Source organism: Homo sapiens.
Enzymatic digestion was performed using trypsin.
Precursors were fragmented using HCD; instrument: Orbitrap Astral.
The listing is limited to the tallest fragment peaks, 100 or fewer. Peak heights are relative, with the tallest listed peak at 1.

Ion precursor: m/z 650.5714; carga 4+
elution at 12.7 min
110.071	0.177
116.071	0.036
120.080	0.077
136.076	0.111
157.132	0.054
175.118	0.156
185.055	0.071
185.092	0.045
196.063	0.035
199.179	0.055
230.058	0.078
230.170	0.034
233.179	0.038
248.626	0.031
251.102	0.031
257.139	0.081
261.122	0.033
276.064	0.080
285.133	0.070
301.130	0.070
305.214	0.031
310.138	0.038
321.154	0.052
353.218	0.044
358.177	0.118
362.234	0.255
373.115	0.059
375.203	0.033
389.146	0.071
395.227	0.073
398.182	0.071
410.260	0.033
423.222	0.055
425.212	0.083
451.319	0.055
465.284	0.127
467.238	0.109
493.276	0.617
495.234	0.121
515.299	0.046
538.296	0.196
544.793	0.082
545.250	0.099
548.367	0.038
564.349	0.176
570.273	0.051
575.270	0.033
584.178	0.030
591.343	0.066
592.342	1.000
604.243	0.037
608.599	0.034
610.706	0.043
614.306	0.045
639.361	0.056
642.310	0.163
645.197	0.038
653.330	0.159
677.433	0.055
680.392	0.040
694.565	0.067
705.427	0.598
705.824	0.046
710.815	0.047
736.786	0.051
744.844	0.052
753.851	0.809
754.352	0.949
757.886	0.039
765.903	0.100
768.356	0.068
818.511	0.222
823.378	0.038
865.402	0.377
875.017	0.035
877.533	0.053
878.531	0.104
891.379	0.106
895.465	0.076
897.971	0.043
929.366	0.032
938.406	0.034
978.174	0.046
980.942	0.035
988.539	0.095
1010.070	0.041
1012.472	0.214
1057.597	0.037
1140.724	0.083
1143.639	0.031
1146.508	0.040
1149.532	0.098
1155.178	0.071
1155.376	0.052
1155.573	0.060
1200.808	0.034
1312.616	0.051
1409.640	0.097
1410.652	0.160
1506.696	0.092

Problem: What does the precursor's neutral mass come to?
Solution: Computed: 2598.256 Da. Method: (m/z − 1.00728) × 4.

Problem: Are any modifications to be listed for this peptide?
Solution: Yes. Modification entry: a TMTpro tag on the N-terminus and carbamidomethylation on C6.

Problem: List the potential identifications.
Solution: (tmtpro)-GMVLLC(cam)DPPYHFPDDLSYR
Estimated probability: 99%

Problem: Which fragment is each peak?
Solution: 592.342 is b3, 754.352 is y12++ M+1, 753.851 is y12++, 493.276 is b2, 705.427 is b4, 865.402 is y7, 362.234 is b1, 818.511 is b5, 1012.472 is y8, 538.296 is y4, 110.071 is imm(H), 564.349 is a3, 1410.652 is y11 M+1, 653.330 is y5, 175.118 is y1, 465.284 is a2, 495.234 is internal-PPYH, 358.177 is internal-PPY, 136.076 is imm(Y), 891.379 is y14++, 545.250 is internal-PYHF, 1149.532 is y9, 1409.640 is y11, 1506.696 is y12, 425.212 is y3, 257.139 is internal-HF-CO, 276.064 is internal-C(cam)D, 120.080 is imm(F), 389.146 is internal-LC(cam)D, 398.182 is internal-PYH, 285.133 is internal-HF, 301.130 is internal-YH, 768.356 is y6, 373.115 is internal-C(cam)DP, 677.433 is a4, 744.844 is y12-H2O++, 321.154 is y2-NH3, 310.138 is internal-DPP, 575.270 is y9++, 261.122 is internal-PY, 251.102 is internal-SY, 305.214 is whole tag

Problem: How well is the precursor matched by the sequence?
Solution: m/z calculated: 650.5716. Resulting error: -0.3 ppm.

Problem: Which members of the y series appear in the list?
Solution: y1, y3, y4, y5, y6, y7, y8, y9, y11, y12 and y14.